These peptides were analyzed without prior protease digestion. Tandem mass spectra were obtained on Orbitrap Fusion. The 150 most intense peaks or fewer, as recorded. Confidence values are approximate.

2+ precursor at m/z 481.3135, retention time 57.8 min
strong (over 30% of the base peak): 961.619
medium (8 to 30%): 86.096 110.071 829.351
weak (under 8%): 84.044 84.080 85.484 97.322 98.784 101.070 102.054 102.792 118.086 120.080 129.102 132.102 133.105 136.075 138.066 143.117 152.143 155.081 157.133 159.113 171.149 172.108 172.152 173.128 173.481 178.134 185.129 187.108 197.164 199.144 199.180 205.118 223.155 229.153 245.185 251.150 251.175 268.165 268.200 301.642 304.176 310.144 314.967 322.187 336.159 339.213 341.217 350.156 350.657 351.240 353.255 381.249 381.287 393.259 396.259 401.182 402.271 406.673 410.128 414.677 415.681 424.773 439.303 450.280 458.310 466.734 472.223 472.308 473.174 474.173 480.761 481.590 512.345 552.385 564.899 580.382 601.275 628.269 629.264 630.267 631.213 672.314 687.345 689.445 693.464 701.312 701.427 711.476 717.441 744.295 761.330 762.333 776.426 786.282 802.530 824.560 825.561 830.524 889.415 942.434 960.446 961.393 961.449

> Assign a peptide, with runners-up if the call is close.
HLAKPGLLL - 99%

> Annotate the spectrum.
[(132.102, "y1+"), (245.185, "y2+"), (512.345, "y5+"), (711.476, "y7+"), (824.560, "y8+"), (251.150, "b2+"), (322.187, "b3+"), (450.280, "b4+"), (717.441, "b7+"), (830.524, "b8+"), (304.176, "b3-H2O+"), (223.155, "a2+"), (689.445, "a7+"), (802.530, "a8+"), (472.308, "precursor-H2O++"), (961.619, "precursor+"), (268.165, "PGL internal"), (381.249, "PGLL internal"), (396.259, "KPGL internal"), (84.080, "K-NH3 immonium"), (86.096, "L/I immonium"), (110.071, "H immonium"), (133.105, "y1+ isotope"), (825.561, "y8+ isotope")]

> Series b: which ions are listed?
b2, b3, b4, b7 and b8.

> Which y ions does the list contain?
y1, y2, y5, y7 and y8.